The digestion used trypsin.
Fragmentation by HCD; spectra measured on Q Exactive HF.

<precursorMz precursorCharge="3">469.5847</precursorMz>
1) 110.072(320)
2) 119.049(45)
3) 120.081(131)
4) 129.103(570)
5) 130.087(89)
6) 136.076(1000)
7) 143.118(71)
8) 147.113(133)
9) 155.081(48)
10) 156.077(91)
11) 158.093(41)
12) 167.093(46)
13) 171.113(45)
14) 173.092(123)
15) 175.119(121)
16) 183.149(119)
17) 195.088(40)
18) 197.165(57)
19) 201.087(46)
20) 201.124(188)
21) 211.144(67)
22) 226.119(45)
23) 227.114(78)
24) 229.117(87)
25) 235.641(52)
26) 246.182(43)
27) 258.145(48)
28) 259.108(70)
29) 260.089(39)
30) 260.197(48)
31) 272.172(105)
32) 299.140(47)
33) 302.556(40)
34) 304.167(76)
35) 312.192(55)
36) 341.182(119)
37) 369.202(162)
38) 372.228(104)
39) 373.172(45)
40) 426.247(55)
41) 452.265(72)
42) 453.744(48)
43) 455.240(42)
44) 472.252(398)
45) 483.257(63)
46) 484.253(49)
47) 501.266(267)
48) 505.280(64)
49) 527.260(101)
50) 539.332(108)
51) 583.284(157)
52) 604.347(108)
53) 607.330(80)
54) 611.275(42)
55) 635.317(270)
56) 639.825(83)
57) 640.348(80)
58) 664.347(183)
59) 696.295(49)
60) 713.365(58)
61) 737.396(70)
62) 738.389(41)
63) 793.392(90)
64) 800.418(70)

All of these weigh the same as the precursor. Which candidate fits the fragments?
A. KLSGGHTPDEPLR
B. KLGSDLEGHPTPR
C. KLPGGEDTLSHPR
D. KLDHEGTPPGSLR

Candidate B: KLGSDLEGHPTPR. b and y ions with a match: 4 for A, 12 for B, 4 for C and 3 for D.

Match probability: 99%
Identified fragments:
110.072,imm(H)
158.093,y1-NH3
175.119,y1
235.641,y4++
258.145,LGS internal
260.089,GSD internal
272.172,y2
304.167,y5++
373.172,LGSD internal
452.265,y4-H2O
453.744,y8++
483.257,b5-H2O
501.266,b5
583.284,y11++
607.330,y5
639.825,y12++
664.347,y6
793.392,y7
800.418,b8